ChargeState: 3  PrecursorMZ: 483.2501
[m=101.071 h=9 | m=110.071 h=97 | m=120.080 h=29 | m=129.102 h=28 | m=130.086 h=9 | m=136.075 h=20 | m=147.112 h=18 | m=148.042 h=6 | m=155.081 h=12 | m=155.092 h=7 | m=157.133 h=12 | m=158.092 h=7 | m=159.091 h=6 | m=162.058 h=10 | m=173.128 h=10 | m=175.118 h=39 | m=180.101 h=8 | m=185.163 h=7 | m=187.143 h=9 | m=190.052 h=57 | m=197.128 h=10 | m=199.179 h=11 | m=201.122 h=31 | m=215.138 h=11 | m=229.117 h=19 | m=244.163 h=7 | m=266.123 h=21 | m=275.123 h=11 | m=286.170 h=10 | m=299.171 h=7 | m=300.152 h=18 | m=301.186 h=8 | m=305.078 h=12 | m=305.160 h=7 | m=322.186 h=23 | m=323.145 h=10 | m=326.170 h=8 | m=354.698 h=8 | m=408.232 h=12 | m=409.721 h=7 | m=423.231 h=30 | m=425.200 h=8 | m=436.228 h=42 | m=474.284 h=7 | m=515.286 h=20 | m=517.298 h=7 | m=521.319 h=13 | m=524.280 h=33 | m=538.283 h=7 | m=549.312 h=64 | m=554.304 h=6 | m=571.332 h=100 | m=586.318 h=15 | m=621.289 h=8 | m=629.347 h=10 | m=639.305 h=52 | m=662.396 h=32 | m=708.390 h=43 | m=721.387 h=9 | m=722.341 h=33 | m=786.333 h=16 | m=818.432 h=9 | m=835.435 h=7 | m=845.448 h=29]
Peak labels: [(175.118, "y(1)"), (322.186, "y(2)"), (423.231, "y(3)"), (524.280, "y(4)"), (639.305, "y(5)"), (266.123, "b(2)"), (323.145, "b(3)"), (436.228, "b(4)"), (549.312, "b(5)"), (662.396, "b(6)"), (158.092, "y(1)-NH3"), (305.160, "y(2)-NH3"), (722.341, "y(6)-CH4SO"), (408.232, "a(4)"), (521.319, "a(5)"), (299.171, "int(QGL)"), (101.071, "imm Q"), (110.071, "imm H"), (120.080, "imm F")]
Suggested sequence: HQGLLLM[Oxidation]DTTFR (confidence 99%)
Error: -0.3 ppm
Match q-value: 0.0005
Precursor neutral mass: 1446.728 Da
Order not fixed by the main ion series: H1-Q2

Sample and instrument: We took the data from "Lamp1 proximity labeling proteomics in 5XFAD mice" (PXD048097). Source species: Mus musculus. The sample: treatment: proximity labeling with Lamp1 bait. Enzyme: trypsin. Mass spectrometer: Q Exactive. Fragmentation method: HCD.